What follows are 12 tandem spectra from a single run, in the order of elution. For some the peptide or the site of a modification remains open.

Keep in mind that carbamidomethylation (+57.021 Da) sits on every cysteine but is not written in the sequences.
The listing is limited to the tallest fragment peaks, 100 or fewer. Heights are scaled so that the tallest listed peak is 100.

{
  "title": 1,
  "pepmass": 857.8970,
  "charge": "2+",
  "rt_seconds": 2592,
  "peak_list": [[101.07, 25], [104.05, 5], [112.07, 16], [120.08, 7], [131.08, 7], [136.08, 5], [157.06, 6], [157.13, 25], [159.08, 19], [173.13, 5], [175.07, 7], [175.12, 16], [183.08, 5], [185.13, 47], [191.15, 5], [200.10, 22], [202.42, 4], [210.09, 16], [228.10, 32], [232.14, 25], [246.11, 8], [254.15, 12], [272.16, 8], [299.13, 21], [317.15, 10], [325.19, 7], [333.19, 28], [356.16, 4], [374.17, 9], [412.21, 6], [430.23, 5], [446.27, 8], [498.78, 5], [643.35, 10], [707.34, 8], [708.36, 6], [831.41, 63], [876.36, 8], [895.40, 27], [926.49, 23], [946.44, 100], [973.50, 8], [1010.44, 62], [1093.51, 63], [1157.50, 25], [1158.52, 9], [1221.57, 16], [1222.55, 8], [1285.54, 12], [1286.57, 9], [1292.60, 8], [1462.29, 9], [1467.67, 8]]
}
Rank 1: IASSAQFN(deam)GMNM(ox)LTGR (0.70); IASSAQFN(deam)GM(ox)NMLTGR (0.25)
The doubt is over which residue is modified.
Interpreted peaks (top candidate):
175.12	y1
232.14	y2
333.19	y3
446.27	y4
707.34	y6
895.40	y8
1010.44	y9
1157.50	y10
1285.54	y11
185.13	b2
272.16	b3
430.23	b5
643.35	y6-CH4SO
831.41	y8-CH4SO
946.44	y9-CH4SO
1093.51	y10-CH4SO
1221.57	y11-CH4SO
1292.60	y12-CH4SO
254.15	b3-H2O
412.21	b5-H2O
157.13	a2
228.10	internal-ASS-H2O
246.11	internal-ASS
317.15	internal-ASSA
374.17	internal-SSAQ
101.07	imm. Q
104.05	imm. M
120.08	imm. F

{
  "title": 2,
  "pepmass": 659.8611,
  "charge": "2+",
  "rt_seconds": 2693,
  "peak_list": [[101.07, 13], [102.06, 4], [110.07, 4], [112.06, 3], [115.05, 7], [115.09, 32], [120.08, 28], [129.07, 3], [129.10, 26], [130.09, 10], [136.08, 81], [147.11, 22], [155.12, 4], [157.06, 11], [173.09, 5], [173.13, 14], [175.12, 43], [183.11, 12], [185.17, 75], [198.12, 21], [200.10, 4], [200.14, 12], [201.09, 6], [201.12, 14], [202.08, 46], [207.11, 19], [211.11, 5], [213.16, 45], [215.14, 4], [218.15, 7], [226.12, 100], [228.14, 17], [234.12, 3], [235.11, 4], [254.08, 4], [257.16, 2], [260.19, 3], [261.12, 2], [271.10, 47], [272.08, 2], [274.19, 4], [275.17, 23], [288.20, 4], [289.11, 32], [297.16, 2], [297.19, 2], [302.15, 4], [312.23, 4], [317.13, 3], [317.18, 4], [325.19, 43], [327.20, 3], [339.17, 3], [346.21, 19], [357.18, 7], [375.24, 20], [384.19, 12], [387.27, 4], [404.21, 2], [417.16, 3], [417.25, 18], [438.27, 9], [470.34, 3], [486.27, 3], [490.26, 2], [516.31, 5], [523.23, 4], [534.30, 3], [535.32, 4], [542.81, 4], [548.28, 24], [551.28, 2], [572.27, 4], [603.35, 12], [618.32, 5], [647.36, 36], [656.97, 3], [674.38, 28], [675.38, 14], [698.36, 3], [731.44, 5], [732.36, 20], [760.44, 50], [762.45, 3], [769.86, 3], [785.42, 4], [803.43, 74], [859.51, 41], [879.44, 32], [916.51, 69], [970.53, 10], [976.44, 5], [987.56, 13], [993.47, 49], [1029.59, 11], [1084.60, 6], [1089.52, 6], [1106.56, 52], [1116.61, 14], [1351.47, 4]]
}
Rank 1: SNSLIEASEVIR at M+1 (0.90)
PTMs: none; Monoisotopic mass: 1316.6936 Da; Explained intensity: 25%; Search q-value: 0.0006
Interpreted peaks:
175.12	y1
288.20	y2
387.27	y3
516.31	y4
603.35	y5
674.38	y6
803.43	y7
916.51	y8
1029.59	y9
202.08	b2
289.11	b3
785.42	y7-H2O
271.10	b3-H2O
384.19	b4-H2O
417.16	internal-EASE
102.06	imm. E
Apparently also in the isolation window: YAPQVIVMAAGAK, charge 2, m/z 659.86; its peaks: y1 147.11, y2 218.15, b2 235.11, y3 275.17, y4 346.21, y5 417.25, y6 548.28, y7 647.36, y8 760.44, y9 859.51, y10 987.56

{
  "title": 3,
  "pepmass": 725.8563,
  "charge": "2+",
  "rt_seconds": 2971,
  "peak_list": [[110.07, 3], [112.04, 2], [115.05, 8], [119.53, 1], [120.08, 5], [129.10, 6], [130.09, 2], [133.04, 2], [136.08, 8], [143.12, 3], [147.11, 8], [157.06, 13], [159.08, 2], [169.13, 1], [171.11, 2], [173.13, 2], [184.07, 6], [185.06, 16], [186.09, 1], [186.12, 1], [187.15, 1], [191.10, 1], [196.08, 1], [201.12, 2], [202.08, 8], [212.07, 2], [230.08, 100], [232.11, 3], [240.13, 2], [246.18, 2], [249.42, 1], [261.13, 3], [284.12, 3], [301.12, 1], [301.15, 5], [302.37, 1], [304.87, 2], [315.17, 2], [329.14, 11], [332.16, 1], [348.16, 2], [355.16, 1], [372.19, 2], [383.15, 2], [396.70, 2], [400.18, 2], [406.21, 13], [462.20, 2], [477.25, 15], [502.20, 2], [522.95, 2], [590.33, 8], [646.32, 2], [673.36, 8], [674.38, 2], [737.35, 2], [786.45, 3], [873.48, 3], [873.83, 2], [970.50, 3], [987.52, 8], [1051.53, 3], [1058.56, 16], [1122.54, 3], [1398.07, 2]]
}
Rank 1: NN(deam)VANSLM(ox)IACVK (0.80); N(deam)NVANSLM(ox)IACVK (0.15)
The doubt is over which residue is modified.
Interpreted peaks (top candidate):
147.11	y1
246.18	y2
406.21	y3
477.25	y4
590.33	y5
1051.53	y9
1122.54	y10
230.08	b2
329.14	b3
400.18	b4
129.10	y1-H2O
130.09	y1-NH3
673.36	y6-CH4SO
786.45	y7-CH4SO
873.48	y8-CH4SO
1058.56	y10-CH4SO
212.07	b2-H2O
383.15	b4-NH3
202.08	a2
301.15	a3
372.19	a4
143.12	internal-VA-CO
171.11	internal-VA
173.13	internal-SL-CO
186.09	internal-AN
201.12	internal-SL
261.13	internal-LM(ox)
315.17	internal-NSL
332.16	internal-M(ox)IA
133.04	imm. C(cam)

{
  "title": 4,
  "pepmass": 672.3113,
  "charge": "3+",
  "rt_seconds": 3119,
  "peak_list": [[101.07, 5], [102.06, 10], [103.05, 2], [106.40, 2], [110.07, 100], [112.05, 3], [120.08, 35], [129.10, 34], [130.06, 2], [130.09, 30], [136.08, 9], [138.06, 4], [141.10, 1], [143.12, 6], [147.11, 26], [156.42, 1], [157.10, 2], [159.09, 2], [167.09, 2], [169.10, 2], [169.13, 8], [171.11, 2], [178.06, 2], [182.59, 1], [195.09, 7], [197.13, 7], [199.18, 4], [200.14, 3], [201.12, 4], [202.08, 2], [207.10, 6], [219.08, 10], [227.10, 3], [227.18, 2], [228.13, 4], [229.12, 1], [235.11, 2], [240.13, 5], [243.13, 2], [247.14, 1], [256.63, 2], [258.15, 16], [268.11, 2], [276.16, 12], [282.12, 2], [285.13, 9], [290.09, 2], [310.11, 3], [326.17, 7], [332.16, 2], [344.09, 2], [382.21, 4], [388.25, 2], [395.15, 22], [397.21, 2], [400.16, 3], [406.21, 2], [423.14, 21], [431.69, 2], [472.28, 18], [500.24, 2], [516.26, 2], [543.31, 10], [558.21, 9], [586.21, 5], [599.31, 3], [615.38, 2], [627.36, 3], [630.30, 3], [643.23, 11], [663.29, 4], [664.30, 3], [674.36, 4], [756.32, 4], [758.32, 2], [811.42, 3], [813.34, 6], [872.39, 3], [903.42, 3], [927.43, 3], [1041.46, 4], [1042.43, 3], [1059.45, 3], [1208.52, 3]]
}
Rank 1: MN(-nh3)GHYGLGIDFHM(ox)APVEK (0.70)
Interpreted peaks:
147.11	y1
276.16	y2
472.28	y4
543.31	y5
630.30	y11 2+
423.14	b4
586.21	b5
643.23	b6
756.32	b7
813.34	b8
1041.46	b10
663.29	b12 2+
129.10	y1-H2O
130.09	y1-NH3
258.15	y2-H2O
395.15	a4
558.21	a5
141.10	internal-AP-CO
143.12	internal-GL-CO
167.09	internal-GH-CO
169.10	internal-AP
169.13	internal-PV-CO
171.11	internal-GL
195.09	internal-GH
197.13	internal-PV
201.12	internal-ID-CO
219.08	internal-M(ox)A
228.13	internal-GLG
229.12	internal-ID
285.13	internal-FH
326.17	internal-PVE
397.21	internal-APVE
400.16	internal-DFH
102.06	imm. E
110.07	imm. H
120.08	imm. F
136.08	imm. Y

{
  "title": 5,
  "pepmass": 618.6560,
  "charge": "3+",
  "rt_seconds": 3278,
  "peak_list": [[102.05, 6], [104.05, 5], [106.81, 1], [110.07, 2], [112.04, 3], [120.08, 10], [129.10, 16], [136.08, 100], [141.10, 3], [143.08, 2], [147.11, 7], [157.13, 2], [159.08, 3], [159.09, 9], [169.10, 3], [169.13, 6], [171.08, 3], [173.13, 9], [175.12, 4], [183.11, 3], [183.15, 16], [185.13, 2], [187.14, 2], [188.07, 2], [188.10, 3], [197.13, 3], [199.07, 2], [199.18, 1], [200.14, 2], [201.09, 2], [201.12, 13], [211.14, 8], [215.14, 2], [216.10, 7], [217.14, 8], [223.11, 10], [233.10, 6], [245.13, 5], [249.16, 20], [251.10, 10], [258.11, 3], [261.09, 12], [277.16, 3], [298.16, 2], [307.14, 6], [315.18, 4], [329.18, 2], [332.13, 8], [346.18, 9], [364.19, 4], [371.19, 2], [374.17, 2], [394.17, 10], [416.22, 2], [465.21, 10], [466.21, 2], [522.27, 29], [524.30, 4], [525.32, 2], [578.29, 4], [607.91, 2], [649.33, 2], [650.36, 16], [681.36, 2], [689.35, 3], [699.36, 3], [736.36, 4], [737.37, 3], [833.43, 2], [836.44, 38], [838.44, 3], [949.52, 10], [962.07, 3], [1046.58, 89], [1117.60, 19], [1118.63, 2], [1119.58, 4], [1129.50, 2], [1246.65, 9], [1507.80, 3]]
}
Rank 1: LSYIMEAPIWKPSYR (0.90)
PTMs: none; Monoisotopic mass: 1852.9546 Da; Precursor error: -4.5 ppm; Explained intensity: 76%; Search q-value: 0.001
Interpreted peaks:
175.12	y1
522.27	y4
650.36	y5
836.44	y6
949.52	y7
1046.58	y8
1117.60	y9
1246.65	y10
689.35	y11 2+
201.12	b2
364.19	b3
737.37	y12-NH3 2+
183.11	b2-H2O
346.18	b3-H2O
173.13	a2
141.10	internal-AP-CO
169.10	internal-AP
183.15	internal-PI-CO
201.09	internal-EA
211.14	internal-PI
217.14	internal-IM-CO
223.11	internal-SY-CO
233.10	internal-ME-CO
245.13	internal-IM
249.16	internal-YI-CO
251.10	internal-SY
261.09	internal-ME
277.16	internal-YI
315.18	internal-WK
332.13	internal-MEA
374.17	internal-IME
525.32	internal-PIWK
102.05	imm. E
104.05	imm. M
136.08	imm. Y
159.09	imm. W

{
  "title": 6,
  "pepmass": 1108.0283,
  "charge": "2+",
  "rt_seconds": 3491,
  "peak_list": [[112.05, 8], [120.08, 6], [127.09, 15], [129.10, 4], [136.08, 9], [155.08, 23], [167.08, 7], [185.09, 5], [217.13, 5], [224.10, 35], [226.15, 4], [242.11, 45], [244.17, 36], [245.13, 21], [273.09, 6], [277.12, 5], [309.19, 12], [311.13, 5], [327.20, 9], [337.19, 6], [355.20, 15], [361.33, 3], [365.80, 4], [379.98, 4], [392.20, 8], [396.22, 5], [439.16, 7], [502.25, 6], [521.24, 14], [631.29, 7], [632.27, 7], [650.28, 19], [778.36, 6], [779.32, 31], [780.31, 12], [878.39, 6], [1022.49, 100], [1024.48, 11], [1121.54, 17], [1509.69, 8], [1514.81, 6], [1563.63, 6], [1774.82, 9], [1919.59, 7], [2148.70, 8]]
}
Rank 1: no confident match

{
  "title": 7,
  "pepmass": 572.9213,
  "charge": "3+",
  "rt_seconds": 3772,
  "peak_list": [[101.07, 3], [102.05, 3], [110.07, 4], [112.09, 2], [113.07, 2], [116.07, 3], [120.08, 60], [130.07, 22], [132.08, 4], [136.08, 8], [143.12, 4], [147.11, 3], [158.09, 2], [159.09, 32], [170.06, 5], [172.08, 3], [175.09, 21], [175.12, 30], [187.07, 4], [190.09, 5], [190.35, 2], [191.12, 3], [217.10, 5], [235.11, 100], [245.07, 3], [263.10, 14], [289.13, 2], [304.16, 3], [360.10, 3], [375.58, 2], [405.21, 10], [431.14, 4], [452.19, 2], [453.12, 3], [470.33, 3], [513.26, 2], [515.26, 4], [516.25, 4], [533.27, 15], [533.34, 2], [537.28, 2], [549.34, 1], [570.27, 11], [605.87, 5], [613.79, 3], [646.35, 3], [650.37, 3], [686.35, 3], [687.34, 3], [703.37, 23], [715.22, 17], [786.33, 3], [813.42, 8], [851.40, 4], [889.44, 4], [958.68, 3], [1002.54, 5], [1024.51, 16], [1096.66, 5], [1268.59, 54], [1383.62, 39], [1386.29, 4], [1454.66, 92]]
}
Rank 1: DFADEDIWGIQTER, carrying a sodium ion in place of a proton (+21.982 Da) at an undetermined site (0.90)
Interpreted peaks:
175.12	y1
304.16	y2
405.21	y3
533.27	y4
646.35	y5
703.37	y6
1002.54	y8
570.27	y9 2+
1268.59	y10
1383.62	y11
1454.66	y12
263.10	b2
715.22	b6
158.09	y1-NH3
515.26	y4-H2O
686.35	y6-NH3
235.11	a2
187.07	internal-AD
245.07	internal-DE
101.07	imm. Q
102.05	imm. E
112.09	imm. R-NH3
120.08	imm. F
159.09	imm. W

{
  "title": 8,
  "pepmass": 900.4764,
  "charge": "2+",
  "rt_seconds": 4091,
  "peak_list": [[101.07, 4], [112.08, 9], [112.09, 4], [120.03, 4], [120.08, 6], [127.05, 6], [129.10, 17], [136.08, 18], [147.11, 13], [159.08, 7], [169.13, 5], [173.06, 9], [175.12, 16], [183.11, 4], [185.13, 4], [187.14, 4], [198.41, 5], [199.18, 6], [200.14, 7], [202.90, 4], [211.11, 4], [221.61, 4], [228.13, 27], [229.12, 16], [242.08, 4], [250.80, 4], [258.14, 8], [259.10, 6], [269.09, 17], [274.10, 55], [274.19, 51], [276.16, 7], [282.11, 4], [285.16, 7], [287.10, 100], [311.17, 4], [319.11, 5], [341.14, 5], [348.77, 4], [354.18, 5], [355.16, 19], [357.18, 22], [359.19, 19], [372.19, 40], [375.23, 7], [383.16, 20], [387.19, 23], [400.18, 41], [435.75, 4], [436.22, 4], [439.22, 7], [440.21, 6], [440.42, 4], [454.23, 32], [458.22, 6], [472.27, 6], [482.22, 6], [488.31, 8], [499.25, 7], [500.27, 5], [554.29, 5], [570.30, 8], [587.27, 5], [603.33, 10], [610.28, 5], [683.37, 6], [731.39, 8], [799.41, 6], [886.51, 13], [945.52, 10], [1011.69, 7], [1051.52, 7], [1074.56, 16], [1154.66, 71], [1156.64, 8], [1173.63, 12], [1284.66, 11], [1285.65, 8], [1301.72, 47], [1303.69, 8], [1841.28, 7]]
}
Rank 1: N(deam)GNLVQVETIQDLVEK (0.85); NGN(deam)LVQVETIQDLVEK (0.05)
The doubt is over which residue is modified.
PTMs: deamidation on N1; Monoisotopic mass: 1798.9313 Da; Precursor error: +3.9 ppm; Explained intensity: 43%; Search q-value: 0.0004
Interpreted peaks (top candidate):
147.11	y1
276.16	y2
375.23	y3
488.31	y4
603.33	y5
731.39	y6
945.52	y8
1074.56	y9
1173.63	y10
1301.72	y11
173.06	b2
287.10	b3
400.18	b4
499.25	b5
129.10	y1-H2O
258.14	y2-H2O
1284.66	y11-NH3
269.09	b3-H2O
383.16	b4-NH3
482.22	b5-NH3
610.28	b6-NH3
259.10	a3
372.19	a4
285.16	internal-GNL
357.18	internal-QVE
101.07	imm. Q

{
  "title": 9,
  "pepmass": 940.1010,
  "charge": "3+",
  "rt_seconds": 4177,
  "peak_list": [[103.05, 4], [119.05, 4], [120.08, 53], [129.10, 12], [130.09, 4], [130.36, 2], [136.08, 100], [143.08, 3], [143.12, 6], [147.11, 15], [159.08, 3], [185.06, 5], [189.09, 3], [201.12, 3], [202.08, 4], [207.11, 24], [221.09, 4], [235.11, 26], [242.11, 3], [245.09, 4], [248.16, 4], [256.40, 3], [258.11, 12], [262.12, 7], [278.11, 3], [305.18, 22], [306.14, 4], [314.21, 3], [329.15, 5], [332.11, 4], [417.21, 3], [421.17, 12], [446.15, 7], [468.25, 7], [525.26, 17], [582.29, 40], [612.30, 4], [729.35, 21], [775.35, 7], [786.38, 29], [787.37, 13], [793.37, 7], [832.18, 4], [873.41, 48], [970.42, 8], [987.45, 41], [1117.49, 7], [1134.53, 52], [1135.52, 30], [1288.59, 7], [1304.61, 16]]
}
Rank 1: YAADATSLINDDN(deam)FGIFNSGFGGYGTK at M+2 (0.55); YAADATSLIN(deam)DDNFGIFNSGFGGYGTK at M+2 (0.30)
Interpreted peaks (top candidate):
147.11	y1
248.16	y2
305.18	y3
468.25	y4
525.26	y5
582.29	y6
729.35	y7
786.38	y8
873.41	y9
987.45	y10
1134.53	y11
1304.61	y13
235.11	b2
306.14	b3
421.17	b4
793.37	b8
1135.52	b11
129.10	y1-H2O
130.09	y1-NH3
970.42	y10-NH3
1117.49	y11-NH3
775.35	b8-H2O
207.11	a2
143.08	internal-AA
159.08	internal-GT
189.09	internal-TS
201.12	internal-SL
202.08	internal-NS
221.09	internal-GY
258.11	internal-AAD
262.12	internal-FN
278.11	internal-GGY
314.21	internal-SLI
329.15	internal-AADA
120.08	imm. F
136.08	imm. Y

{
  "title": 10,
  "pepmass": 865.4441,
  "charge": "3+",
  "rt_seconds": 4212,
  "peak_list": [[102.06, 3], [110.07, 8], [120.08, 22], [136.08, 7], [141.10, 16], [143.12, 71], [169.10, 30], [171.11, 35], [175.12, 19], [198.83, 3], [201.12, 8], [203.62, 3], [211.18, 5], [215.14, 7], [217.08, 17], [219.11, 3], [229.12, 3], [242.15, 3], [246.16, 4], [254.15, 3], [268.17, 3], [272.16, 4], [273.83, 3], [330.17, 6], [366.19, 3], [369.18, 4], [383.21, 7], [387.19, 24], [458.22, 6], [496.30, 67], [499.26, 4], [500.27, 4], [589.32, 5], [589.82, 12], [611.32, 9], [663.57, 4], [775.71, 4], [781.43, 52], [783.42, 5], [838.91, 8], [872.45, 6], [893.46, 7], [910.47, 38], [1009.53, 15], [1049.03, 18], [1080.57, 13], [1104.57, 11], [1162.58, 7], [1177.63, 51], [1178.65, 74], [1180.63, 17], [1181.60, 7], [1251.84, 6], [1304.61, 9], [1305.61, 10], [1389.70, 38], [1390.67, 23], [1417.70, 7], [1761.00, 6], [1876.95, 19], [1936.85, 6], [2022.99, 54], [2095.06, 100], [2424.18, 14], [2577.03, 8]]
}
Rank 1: unknown

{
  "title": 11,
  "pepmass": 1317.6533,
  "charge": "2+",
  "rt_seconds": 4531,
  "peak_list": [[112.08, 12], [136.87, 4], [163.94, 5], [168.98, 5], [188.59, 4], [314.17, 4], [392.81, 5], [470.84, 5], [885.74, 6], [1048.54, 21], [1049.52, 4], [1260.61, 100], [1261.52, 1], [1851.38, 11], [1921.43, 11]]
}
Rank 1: EALAAYNNAINLDPDSYLAYIYR at M+1 (0.60)
Interpreted peaks:
1048.54	y8
1260.61	y10
314.17	b3

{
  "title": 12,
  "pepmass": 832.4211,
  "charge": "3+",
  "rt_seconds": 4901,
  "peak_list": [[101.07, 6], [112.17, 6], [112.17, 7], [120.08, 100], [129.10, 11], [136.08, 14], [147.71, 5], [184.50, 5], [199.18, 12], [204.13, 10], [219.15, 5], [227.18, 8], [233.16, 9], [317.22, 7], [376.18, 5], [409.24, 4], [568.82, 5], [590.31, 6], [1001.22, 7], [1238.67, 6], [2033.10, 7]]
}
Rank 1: IIEETADIFSFVFYQTGTDIKG at M+1 (0.60)
Interpreted peaks:
204.13	y2
317.22	y3
590.31	y6
227.18	b2
199.18	a2
101.07	imm. Q
120.08	imm. F
136.08	imm. Y

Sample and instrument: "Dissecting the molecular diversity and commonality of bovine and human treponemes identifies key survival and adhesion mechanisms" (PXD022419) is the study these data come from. Recorded for this sample: organism: Treponema pedis; material: cell pellet. The protein sample was treated with trypsin for digestion. Mass spectrometer: Q Exactive.